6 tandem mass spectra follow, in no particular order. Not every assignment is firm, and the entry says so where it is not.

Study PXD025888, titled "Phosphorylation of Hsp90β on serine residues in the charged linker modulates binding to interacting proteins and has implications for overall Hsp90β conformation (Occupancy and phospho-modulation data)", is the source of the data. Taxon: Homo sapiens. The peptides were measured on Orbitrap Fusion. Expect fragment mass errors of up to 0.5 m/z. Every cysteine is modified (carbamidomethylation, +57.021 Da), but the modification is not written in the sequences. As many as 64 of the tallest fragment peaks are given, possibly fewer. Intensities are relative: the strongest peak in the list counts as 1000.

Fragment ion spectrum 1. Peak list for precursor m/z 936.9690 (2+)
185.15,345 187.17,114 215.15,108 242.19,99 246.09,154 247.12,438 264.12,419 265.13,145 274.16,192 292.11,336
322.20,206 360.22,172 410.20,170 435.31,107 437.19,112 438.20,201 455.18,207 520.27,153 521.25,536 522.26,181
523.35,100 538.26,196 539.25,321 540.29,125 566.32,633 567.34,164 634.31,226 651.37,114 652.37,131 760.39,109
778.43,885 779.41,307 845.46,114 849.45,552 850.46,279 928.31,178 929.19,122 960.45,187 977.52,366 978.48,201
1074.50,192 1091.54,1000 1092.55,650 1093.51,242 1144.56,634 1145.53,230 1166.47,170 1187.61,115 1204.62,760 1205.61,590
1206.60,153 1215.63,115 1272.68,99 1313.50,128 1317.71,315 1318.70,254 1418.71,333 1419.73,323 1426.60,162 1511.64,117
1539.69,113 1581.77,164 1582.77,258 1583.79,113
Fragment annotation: 185.15 is y1 +R[+10.0083], 322.20 is y2 +H, 435.31 is y3 +L, 566.32 is y4 +M, 778.43 is y6 +PD, 849.45 is y7 +A, 977.52 is y8 +Q, 1091.54 is y9 +N, 1204.62 is y10 +L, 1317.71 is y11 +L, 1418.71 is y12 +T, 1581.77 is y13 +Y, 292.11 is b2 +QY, 455.18 is b3 +Y, 760.39 is y6-H2O, 960.45 is y8-NH3, 1074.50 is y9-NH3, 1187.61 is y10-NH3, 274.16 is b2-H2O, 437.19 is b3-H2O, 438.20 is b3-NH3, 538.26 is b4-H2O, 539.25 is b4-NH3, 651.37 is b5-H2O, 652.37 is b5-NH3, 264.12 is a2, 928.31 is p-H2O 2+, 540.29 is b4-NH3 M+1, 567.34 is y4 M+1, 779.41 is y6 M+1, 850.46 is y7 M+1, 978.48 is y8 M+1, 1092.55 is y9 M+1, 1205.61 is y10 M+1, 1318.70 is y11 M+1, 1419.73 is y12 M+1
Candidate sequences: {"QYYTLLNQAPDMLHR[+10.0083]": "almost certain, 99%"}

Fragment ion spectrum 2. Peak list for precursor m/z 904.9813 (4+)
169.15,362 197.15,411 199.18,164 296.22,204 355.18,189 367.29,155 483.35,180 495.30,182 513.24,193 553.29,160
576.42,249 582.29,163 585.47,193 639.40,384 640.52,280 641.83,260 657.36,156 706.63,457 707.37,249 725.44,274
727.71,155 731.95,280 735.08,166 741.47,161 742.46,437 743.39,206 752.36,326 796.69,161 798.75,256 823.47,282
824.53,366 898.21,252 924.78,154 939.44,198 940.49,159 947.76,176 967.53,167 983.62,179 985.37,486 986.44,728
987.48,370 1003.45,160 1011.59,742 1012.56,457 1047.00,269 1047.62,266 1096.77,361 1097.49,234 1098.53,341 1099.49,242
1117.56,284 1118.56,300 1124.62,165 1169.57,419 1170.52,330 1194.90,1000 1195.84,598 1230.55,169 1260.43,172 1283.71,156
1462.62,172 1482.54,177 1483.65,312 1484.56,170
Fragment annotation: nothing assigned
Candidate sequences: none found

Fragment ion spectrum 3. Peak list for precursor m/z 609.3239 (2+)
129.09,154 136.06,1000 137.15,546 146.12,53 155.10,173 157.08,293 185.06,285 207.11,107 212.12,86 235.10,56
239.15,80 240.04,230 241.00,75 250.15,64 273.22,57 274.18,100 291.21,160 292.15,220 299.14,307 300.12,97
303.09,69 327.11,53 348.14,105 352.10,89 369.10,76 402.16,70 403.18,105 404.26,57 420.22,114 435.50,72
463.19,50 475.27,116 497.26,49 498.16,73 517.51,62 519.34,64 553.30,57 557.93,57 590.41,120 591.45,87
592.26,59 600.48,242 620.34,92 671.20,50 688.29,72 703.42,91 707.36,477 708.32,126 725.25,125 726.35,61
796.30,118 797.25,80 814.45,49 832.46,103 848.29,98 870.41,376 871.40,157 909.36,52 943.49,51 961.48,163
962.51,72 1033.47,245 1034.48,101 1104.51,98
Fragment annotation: 155.10 is y1 +K[+8.0142], 292.15 is y2 +H, 420.22 is y3 +Q, 519.34 is y4 +V, 620.34 is y5 +T, 707.36 is y6 +S, 870.41 is y7 +Y, 1033.47 is y8 +Y, 1104.51 is y9 +A, 185.06 is b2 +LA, 348.14 is b3 +Y, 274.18 is y2-H2O, 402.16 is y3-H2O, 403.18 is y3-NH3, 909.36 is b8-NH3, 157.08 is a2, 600.48 is p-H2O 2+, 136.06 is immonium Y, 708.32 is y6 M+1, 871.40 is y7 M+1, 1034.48 is y8 M+1
Candidate sequences: {"LAYYSTVQHK[+8.0142]": "almost certain, 99%"}

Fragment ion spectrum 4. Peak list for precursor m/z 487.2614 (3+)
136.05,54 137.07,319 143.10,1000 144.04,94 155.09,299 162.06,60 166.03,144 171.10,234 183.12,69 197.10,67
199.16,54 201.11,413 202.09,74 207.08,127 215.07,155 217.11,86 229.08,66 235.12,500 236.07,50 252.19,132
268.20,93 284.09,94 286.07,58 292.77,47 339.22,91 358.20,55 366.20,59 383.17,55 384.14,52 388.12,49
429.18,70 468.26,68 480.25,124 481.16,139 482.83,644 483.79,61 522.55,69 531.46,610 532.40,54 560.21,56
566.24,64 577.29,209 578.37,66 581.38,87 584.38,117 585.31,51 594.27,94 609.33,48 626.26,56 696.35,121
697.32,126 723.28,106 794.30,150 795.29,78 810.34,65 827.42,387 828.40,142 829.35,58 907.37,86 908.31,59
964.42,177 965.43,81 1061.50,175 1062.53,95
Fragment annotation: 155.09 is y1 +K[+8.0142], 268.20 is y2 +L, 339.22 is y3 +A, 468.26 is y4 +E, 235.12 is y4 2+, 581.38 is y5 +I, 696.35 is y6 +D, 827.42 is y7 +M, 964.42 is y8 +H, 482.83 is y8 2+, 1061.50 is y9 +P, 531.46 is y9 2+, 171.10 is b2 +AV, 286.07 is b3 +D, 137.07 is y1-H2O, 810.34 is y7-NH3, 143.10 is a2, 828.40 is y7 M+1, 965.43 is y8 M+1, 1062.53 is y9 M+1
Candidate sequences: {"AVDIPHMDIEALK[+8.0142]": "almost certain, 99%"}

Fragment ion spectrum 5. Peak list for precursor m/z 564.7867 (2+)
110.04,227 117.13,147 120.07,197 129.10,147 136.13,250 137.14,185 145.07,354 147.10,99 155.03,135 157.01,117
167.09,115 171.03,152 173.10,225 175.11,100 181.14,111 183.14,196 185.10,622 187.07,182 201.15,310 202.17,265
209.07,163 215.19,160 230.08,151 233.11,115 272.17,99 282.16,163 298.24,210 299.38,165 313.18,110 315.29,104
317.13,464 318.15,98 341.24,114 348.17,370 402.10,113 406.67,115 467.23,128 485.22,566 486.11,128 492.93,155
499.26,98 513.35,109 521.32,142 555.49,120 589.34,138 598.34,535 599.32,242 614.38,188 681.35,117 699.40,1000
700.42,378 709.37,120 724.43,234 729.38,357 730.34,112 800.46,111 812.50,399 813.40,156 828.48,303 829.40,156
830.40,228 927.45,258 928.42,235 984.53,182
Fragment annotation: 185.10 is y1 +R[+10.0083], 348.17 is y2 +Y, 485.22 is y3 +H, 598.34 is y4 +L, 699.40 is y5 +T, 812.50 is y6 +L, 927.45 is y7 +D, 984.53 is y8 +G, 492.93 is y8 2+, 521.32 is y9 2+ +G, 145.07 is b2 +SG, 317.13 is b4 +GD, 167.09 is y1-H2O, 467.23 is y3-H2O, 681.35 is y5-H2O, 117.13 is a2, 110.04 is immonium H, 136.13 is immonium Y, 486.11 is y3 M+1, 599.32 is y4 M+1, 700.42 is y5 M+1, 813.40 is y6 M+1
Candidate sequences: {"SGGDLTLHYR[+10.0083]": "almost certain, 99%"}

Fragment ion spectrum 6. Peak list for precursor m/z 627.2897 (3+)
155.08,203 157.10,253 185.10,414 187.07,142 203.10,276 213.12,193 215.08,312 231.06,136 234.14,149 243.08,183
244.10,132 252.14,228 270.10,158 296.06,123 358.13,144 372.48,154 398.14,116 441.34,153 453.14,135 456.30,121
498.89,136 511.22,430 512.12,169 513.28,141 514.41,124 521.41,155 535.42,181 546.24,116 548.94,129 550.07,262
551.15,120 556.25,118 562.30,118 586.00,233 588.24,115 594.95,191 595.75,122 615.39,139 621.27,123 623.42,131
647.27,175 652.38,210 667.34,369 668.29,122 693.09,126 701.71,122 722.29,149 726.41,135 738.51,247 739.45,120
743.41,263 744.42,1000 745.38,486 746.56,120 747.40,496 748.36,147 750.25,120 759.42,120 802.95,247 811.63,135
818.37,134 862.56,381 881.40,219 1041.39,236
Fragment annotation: 185.10 is y1 +R[+10.0083], 511.22 is y4 +PTQ, 647.27 is y5 +K[+8.0142], 744.42 is y6 +P, 881.40 is y7 +H, 441.34 is y7 2+, 1041.39 is y8 +C, 521.41 is y8 2+, 586.00 is y9 2+ +E, 667.34 is y10 2+ +Y, 747.40 is y11 2+ +C, 862.56 is y13 2+ +TE, 157.10 is b2 +GV, 296.06 is y2-NH3, 726.41 is y6-H2O, 512.12 is y4 M+1, 745.38 is y6 M+1
Candidate sequences: {"GVTECYECHPK[+8.0142]PTQR[+10.0083]": "almost certain, 99%"}